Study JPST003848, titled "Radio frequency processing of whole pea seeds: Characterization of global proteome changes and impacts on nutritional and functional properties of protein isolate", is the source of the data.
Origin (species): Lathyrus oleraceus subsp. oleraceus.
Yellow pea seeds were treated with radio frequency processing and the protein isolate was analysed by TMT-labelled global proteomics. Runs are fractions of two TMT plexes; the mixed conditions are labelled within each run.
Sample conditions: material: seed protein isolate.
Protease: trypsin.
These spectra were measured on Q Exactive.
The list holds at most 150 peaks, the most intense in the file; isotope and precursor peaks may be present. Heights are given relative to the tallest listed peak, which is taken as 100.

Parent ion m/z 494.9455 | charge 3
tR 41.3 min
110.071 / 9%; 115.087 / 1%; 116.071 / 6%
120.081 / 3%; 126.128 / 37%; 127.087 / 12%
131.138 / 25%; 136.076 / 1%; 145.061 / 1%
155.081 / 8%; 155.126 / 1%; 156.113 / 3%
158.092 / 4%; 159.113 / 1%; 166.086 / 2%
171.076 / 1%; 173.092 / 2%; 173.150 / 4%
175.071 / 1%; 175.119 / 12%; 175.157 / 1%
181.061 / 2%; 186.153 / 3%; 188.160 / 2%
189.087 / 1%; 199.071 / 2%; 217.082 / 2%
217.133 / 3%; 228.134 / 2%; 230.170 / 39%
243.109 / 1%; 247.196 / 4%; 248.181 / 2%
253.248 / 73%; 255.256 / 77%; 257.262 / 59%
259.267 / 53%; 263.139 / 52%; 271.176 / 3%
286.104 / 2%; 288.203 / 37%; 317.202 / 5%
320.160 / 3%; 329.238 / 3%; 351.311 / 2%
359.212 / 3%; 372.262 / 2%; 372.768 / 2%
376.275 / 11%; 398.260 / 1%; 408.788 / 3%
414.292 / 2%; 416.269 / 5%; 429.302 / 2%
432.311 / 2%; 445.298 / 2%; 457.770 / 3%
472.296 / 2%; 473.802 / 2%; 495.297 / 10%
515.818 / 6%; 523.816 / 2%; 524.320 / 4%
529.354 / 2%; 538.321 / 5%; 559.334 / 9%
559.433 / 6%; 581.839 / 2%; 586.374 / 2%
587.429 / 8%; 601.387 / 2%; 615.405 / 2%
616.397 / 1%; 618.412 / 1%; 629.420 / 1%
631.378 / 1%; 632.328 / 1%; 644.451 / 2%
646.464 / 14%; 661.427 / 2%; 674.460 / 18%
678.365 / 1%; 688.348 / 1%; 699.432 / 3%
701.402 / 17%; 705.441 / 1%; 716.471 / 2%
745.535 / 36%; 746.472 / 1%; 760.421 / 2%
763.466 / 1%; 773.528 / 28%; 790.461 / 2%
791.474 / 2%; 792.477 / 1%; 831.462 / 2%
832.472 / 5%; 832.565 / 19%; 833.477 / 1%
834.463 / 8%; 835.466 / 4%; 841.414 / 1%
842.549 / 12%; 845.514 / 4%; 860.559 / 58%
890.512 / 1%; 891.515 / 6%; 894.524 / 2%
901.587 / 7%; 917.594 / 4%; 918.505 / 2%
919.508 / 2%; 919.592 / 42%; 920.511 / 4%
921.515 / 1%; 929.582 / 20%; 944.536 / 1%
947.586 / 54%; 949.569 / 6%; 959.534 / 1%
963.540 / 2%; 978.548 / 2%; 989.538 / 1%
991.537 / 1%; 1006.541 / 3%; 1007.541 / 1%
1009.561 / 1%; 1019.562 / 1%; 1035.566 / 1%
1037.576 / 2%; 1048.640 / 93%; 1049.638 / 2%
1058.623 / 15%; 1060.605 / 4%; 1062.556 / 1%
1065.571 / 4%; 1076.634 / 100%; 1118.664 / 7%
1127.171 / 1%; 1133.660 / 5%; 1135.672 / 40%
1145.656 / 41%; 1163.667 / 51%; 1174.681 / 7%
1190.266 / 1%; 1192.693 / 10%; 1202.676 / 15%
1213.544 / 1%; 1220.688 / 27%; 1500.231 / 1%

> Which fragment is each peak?
y1 = 166.086, y2 = 263.139, y3 = 320.160, b1 = 587.429, b2 = 674.460, b3 = 773.528, b4 = 860.559, b5 = 947.586, b6 = 1076.634, b7 = 1163.667, b8 = 1220.688, b4-H2O = 842.549, b5-H2O = 929.582, b6-H2O = 1058.623, b7-H2O = 1145.656, b8-H2O = 1202.676, a1 = 559.433, a2 = 646.464, a3 = 745.535, a4 = 832.565, a5 = 919.592, a6 = 1048.640, a7 = 1135.672, a8 = 1192.693, int. GP-CO = 127.087, int. SG = 145.061, int. GP = 155.081, int. SS = 175.071, int. SE-CO = 189.087, int. SE-H2O = 199.071, int. SE = 217.082, imm(F) = 120.081, tag ion = 230.170, reporter ion = 126.128, reporter ion = 131.138, a6 13C = 1049.638

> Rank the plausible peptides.
[+229.1629]-K[+229.1629]SVSSESGPF
Match probability: 0.99
Close rivals: none in contention

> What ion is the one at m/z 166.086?
You are looking at y1 at m/z 166.086, which corresponds to the last residue (F), charge 1+.